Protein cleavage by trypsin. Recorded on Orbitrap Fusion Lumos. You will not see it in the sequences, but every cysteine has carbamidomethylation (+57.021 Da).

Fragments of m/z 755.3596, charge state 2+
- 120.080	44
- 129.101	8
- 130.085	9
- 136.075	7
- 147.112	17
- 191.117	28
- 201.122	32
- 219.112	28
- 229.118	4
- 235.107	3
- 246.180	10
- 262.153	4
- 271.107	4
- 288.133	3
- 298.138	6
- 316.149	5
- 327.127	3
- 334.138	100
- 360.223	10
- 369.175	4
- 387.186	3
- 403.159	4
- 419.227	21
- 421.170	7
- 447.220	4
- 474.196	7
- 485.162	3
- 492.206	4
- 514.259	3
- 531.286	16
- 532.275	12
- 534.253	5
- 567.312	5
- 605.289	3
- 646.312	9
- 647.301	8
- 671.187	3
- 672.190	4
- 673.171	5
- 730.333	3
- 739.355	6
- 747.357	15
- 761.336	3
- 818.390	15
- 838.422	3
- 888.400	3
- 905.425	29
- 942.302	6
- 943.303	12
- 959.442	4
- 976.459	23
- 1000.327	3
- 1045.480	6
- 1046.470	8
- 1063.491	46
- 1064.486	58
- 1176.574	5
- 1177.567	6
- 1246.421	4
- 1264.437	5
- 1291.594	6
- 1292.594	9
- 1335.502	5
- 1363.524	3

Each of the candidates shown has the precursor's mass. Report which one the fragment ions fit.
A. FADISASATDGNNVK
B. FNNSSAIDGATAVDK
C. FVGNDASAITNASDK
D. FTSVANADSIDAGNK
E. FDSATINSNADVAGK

Option A.

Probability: 0.99
Peaks accounted for: 147.112 -> y1+ | 246.180 -> y2+ | 360.223 -> y3+ | 531.286 -> y5+ | 646.312 -> y6+ | 747.357 -> y7+ | 818.390 -> y8+ | 905.425 -> y9+ | 976.459 -> y10+ | 1063.491 -> y11+ | 1176.574 -> y12+ | 1291.594 -> y13+ | 219.112 -> b2+ | 334.138 -> b3+ | 447.220 -> b4+ | 534.253 -> b5+ | 605.289 -> b6+ | 129.101 -> y1-H2O+ | 130.085 -> y1-NH3+ | 514.259 -> y5-NH3+ | 730.333 -> y7-NH3+ | 888.400 -> y9-NH3+ | 959.442 -> y10-NH3+ | 1045.480 -> y11-H2O+ | 1046.470 -> y11-NH3+ | 191.117 -> a2+ | 419.227 -> a4+ | 201.122 -> int IS | 229.118 -> int DI | 298.138 -> int DIS-H2O | 316.149 -> int DIS | 387.186 -> int ADIS | 120.080 -> imm. F | 1064.486 -> y11+ 13C | 1292.594 -> y13+ 13C